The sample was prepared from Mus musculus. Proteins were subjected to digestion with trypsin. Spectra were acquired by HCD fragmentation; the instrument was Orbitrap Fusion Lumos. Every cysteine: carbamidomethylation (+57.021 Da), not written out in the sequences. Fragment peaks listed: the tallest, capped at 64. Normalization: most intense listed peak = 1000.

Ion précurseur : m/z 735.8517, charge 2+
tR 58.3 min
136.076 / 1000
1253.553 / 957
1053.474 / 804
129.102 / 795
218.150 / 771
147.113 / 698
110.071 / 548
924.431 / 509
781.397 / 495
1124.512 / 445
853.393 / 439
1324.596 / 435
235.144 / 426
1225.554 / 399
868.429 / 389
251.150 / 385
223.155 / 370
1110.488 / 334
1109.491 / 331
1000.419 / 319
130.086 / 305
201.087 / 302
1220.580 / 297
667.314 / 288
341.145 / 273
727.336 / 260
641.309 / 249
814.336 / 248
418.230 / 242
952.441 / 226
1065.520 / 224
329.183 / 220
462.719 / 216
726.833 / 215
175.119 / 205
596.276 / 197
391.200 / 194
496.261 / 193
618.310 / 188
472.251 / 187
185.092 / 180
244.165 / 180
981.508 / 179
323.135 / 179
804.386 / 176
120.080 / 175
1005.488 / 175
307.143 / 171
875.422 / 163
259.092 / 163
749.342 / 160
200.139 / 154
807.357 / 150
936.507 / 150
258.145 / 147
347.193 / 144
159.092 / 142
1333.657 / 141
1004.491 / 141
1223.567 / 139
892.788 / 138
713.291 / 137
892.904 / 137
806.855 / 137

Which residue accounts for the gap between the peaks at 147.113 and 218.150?
The step is 71.037; alanine (A) has residue mass 71.037 and matches it.

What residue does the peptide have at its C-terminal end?
Lysine, K.

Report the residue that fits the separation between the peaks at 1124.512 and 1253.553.
The gap amounts to 129.041; the matching residue is glutamate (E) at residue mass 129.043.

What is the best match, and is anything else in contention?
[Gln->pyro-Glu]-QREAQAWAEAEAK
Conf.: very high, 99%

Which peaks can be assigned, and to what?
{"y1-18": 129.102, "y1-17": 130.086, "y1": 147.113, "W immonium": 159.092, "y2-18": 200.139, "int(EA)": 201.087, "y2": 218.150, "y3-18": 329.183, "y3": 347.193, "y4": 418.230, "b8(2+)": 462.719, "b5": 596.276, "y6": 618.310, "b6": 667.314, "prec-17(2+)": 727.336, "y7": 804.386, "b7": 853.393, "y8": 875.422, "b8": 924.431, "b9": 1053.474, "b10": 1124.512, "a11": 1225.554, "b11": 1253.553, "b12": 1324.596}